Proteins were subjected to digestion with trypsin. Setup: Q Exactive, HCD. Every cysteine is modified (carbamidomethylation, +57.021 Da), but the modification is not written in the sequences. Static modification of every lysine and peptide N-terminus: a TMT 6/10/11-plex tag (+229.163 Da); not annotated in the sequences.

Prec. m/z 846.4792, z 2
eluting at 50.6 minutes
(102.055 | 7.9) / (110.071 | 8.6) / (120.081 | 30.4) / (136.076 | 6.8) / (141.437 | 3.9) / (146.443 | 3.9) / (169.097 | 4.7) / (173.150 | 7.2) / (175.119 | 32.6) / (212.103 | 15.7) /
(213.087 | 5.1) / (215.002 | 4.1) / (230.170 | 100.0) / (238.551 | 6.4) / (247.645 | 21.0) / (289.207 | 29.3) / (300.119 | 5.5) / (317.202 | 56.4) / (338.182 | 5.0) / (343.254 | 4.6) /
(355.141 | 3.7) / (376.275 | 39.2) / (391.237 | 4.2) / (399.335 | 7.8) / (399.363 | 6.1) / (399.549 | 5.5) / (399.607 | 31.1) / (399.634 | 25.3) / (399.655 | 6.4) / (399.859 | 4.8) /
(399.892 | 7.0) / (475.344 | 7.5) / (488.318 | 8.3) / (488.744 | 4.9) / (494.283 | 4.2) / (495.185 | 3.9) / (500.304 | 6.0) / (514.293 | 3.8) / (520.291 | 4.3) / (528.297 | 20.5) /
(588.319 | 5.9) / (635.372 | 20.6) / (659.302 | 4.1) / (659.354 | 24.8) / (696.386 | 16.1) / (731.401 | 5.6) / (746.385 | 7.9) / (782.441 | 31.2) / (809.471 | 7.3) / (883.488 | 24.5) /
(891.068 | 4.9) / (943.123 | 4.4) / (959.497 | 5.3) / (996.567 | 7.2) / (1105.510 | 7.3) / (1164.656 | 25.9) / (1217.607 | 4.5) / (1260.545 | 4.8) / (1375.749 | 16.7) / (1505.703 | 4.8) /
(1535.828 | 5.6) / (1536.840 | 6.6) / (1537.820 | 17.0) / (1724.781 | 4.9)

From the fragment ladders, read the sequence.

For precursor m/z 846.4792 and charge 2+: neutral mass 1690.944 Da.

y ions read from the C-terminal end; the starting point is water plus a proton (19.018):
y1 376.275: +357.257 = K(+229.16)
y2 475.344: +99.069 = V
y3 635.372: +160.028 = C(+57.02)
y4 782.441: +147.069 = F
y5 883.488: +101.047 = T
y6 996.567: +113.079 = L/I
y8 1164.656: +168.089 = perhaps A + P (order unknown)
y10 1375.749: +211.093 = perhaps N + P (order unknown)
Gap from the last y ion to MH+: 316.20 = S with the terminal +229.16

b series, reading in from the N-terminus, initial value a proton (1.007):
b1 317.202: +316.195 = S with the terminal +229.16
b3 528.297: +211.095 = perhaps N + P (order unknown)
b5 696.386: +168.089 = perhaps A + P (order unknown)
b6 809.471: +113.085 = L/I
b? 1217.607: +408.136 = a gap, not read here
Taking water and the last b ion from MH+ leaves 456.33 = perhaps K(+229.16) + V (order unknown)

Combined: S<211.095><168.089>LTFCVK. These steps give only the mass of each gap. Each L may be isoleucine.

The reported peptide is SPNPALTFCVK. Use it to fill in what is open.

PN weighs 211.096, for the gap of 211.095.
PA weighs 168.090, for the gap of 168.089.
Calculated mass 1690.948 Da; observed 1690.944 Da.

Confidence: 99%
Labelled peaks: intact tag = 230.170; b1 = 317.202; y1 = 376.275; y4 = 782.441; imm. F = 120.081; a1 = 289.207; y8 = 1164.656; y5 = 883.488; y3 = 635.372; b3 = 528.297; y10 = 1375.749; b5 = 696.386; int. PN = 212.103; y2 = 475.344; b6 = 809.471; y6 = 996.567; a3 = 500.304; int. PA = 169.097; b9 = 1217.607
Probable co-eluting peptide: DSGVASETEIAFFCGEDYRR/3 at m/z 846.73, with y1 = 175.119; y3 = 494.283; b4 = 588.319; b5 = 659.354; b6 = 746.385; b9 = 1105.510